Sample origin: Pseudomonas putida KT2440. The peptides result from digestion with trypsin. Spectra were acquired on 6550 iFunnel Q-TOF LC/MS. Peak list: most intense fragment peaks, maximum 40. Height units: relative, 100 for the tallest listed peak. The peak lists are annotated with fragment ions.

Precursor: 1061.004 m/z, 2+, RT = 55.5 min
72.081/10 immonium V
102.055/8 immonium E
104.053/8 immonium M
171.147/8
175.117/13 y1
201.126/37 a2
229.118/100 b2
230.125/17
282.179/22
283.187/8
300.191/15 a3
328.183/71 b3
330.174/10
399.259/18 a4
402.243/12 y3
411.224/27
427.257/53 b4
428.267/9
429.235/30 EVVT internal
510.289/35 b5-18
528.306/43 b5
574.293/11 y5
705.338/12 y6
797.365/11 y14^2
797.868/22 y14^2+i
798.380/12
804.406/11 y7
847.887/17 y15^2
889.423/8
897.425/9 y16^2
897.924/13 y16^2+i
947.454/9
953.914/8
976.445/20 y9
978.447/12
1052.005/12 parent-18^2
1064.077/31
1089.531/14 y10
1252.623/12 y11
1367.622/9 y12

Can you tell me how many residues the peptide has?
Peptide length = 19 residues.

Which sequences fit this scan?
VEVVTPEDYLGDVMGDLNR (prob. 0.99)

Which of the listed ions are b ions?
b2, b3, b4 and b5.

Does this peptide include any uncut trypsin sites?
No site was missed.

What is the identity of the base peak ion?
What appears at m/z 229.118 is b2, namely the first 2 residues (VE), charge 1+.